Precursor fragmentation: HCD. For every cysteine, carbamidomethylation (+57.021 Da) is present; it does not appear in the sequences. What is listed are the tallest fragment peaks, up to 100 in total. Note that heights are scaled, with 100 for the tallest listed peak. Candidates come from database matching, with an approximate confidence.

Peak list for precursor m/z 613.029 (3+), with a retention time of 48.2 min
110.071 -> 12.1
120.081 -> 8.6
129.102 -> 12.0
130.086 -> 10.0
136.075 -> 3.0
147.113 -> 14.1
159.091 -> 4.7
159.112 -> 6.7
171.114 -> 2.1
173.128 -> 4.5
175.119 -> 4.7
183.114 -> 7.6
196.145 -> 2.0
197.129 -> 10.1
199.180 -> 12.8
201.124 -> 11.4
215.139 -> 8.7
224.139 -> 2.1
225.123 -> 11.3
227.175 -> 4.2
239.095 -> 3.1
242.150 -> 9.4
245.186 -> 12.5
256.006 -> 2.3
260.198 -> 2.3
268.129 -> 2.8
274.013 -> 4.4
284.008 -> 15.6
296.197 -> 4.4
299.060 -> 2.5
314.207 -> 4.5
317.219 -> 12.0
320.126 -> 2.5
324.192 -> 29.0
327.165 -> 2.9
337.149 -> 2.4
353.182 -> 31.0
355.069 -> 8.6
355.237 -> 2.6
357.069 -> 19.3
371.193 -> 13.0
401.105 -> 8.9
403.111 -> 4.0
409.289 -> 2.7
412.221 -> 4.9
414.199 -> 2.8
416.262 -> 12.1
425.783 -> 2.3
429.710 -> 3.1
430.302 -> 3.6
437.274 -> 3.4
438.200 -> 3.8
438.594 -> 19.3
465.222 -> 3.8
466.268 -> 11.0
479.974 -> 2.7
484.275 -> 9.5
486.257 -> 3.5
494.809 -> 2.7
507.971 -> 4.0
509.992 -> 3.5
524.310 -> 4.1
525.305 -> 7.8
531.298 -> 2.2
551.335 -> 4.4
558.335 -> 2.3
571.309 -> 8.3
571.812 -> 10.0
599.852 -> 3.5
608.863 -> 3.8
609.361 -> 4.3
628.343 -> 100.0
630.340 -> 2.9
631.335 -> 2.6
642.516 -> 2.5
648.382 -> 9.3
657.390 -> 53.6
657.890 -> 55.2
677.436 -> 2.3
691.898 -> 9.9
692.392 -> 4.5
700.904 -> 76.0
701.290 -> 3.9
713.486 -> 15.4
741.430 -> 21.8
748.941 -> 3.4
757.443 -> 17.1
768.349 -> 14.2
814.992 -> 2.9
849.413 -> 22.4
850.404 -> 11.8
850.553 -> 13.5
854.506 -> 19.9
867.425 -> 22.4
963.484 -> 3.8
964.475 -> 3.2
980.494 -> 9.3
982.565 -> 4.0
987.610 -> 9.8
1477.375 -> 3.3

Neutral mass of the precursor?
A neutral mass of 1836.065 Da follows from (m/z − 1.00728) × 3.

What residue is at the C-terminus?
Lysine, symbol K.

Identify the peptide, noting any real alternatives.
{"(pyro)-QVLLSPTQHHVALIGIK": "confident, 98%"}

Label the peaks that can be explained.
mz,ion
700.90,y13^2
657.89,y12^2 13C
657.39,y12^2
324.19,b3
854.51,y16-H2O^2
757.44,y14^2
713.49,y7
147.11,y1
850.55,y8
110.07,Imm-H
129.10,y1-H2O
317.22,y3
130.09,y1-NH3
691.90,y13-H2O^2
987.61,y9
648.38,y12-H2O^2
183.11,a2
159.11,y3^2
692.39,y13-NH3^2
314.21,int LLS
296.20,a3
609.36,y11^2 13C
524.31,b5
608.86,y11^2
430.30,y4
599.85,y11-H2O^2
748.94,y14-NH3^2
437.27,b4
327.17,int PTQ
414.20,int SPTQ
355.24,int ALIG
425.78,y8^2
558.34,y10^2
260.20,y2